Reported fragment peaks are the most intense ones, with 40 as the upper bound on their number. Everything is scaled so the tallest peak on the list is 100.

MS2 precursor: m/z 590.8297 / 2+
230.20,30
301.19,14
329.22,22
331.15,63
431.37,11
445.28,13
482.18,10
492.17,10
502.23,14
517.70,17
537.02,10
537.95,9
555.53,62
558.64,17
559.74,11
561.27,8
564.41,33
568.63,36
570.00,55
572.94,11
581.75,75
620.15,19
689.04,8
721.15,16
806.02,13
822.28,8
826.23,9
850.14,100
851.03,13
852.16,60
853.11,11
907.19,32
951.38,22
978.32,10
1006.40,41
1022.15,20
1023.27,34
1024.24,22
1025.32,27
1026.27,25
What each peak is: 331.15 y(3) +GVR, 561.27 y(5) +TE, 689.04 y(6) +Q, 852.16 y(7) +Y, 329.22 b(1) +[+229.1629]-V, 492.17 b(2) +Y, 620.15 b(3) +Q, 721.15 b(4) +T, 850.14 b(5) +E, 907.19 b(6) +G, 1006.40 b(7) +V, 301.19 a(1), 822.28 a(5), 978.32 a(7), 581.75 parent-H2O++, 851.03 b(5) isotope, 853.11 y(7) isotope
Peptide: [+229.1629]-VYQTEGVR, very high, 99%
Chemical formula: C49[13C]4H86N13[15N]O16 | Calculated mass: 1179.6451 Da | Intensity explained: 50% | Cleavages seen: 7 of 7 | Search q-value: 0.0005 | Protein: Solute carrier family 25 member 33 (Slc25a33, Q3TZX3) | Residues: 177-184 | Organism: Mus musculus | Neutral mass: 1179.645 Da | Order not fixed by the main ion series: none

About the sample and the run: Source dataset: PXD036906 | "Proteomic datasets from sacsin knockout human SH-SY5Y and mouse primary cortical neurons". The biological source of the sample is Mus musculus. Protease: trypsin. Method used for fragmentation: CID. The fragment scans are low resolution (about ±0.5 m/z).